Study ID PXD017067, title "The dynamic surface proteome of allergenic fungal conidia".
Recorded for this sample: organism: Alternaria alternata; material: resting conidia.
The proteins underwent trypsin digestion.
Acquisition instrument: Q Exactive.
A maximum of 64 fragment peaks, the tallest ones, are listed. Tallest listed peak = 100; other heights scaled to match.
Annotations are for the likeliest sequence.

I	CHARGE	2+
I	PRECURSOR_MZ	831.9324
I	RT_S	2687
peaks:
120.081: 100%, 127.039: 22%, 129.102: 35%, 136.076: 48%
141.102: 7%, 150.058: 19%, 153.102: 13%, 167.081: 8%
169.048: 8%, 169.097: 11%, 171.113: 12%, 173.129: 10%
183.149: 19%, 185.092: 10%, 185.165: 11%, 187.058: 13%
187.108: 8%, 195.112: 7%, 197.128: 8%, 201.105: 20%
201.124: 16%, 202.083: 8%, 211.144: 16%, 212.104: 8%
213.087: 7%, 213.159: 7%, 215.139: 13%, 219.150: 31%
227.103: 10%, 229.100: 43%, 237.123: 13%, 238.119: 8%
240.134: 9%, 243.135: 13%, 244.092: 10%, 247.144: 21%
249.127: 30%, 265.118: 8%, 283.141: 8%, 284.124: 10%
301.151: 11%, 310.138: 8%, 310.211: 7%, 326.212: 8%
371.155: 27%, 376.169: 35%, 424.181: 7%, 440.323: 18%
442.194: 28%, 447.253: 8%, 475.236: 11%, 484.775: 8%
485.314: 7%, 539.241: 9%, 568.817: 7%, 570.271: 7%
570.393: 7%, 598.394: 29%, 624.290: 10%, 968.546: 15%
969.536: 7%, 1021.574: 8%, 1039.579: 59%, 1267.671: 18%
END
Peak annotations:
150.06 y1
249.13 y2
624.29 y5
440.32 b4
598.39 b6
968.55 b10
484.78 b10 2+
1039.58 b11
568.82 b12 2+
1267.67 b13
211.14 b2-NH3
310.21 b3-NH3
1021.57 b11-H2O
284.12 internal-DAP
371.16 internal-PSAD
376.17 internal-PMF
442.19 internal-PSADA
475.24 internal-PMFV
120.08 immonium F
Call: KVVISAPSADAPMFVM
Conf.: 99%
Modified residues: none | Formula: C75H123N17O21S2 | Monoisotopic mass: 1661.8521 Da | Share of listed intensity explained: 44% | Bonds covered: 8 of 15 | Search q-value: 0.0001 | Observed mass: 1661.850 Da | Peptide ends: one end was not made by the enzyme | Order not fixed by the main ion series: K1-I4, S5-A6, P7-D10